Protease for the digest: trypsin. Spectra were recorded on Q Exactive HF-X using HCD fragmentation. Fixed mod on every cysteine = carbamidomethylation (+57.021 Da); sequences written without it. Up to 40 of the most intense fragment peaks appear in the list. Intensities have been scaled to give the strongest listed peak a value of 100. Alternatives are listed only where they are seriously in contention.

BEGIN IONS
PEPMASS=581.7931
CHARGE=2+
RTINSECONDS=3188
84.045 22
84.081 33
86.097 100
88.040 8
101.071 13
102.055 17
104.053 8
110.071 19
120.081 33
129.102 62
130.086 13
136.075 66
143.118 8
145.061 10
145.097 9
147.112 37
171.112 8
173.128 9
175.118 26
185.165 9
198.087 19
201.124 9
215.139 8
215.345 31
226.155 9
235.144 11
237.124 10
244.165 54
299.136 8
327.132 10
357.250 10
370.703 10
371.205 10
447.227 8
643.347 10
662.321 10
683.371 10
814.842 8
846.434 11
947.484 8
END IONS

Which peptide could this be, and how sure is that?
GSATYYYLPK
Posterior probability: 0.99

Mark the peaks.
84.081 K-NH3 immonium, 86.097 L/I immonium, 129.102 y1-H2O, 130.086 y1-NH3, 136.075 Y immonium, 145.061 b2, 147.112 y1, 198.087 b3-H2O, 226.155 y2-H2O, 244.165 y2, 299.136 b4-H2O, 327.132 int. YY, 357.250 y3, 683.371 y5, 846.434 y6, 947.484 y7

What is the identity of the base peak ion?
Ion L/I immonium is the peak at m/z 86.097: the immonium ion of leucine or isoleucine.

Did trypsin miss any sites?
No site was missed.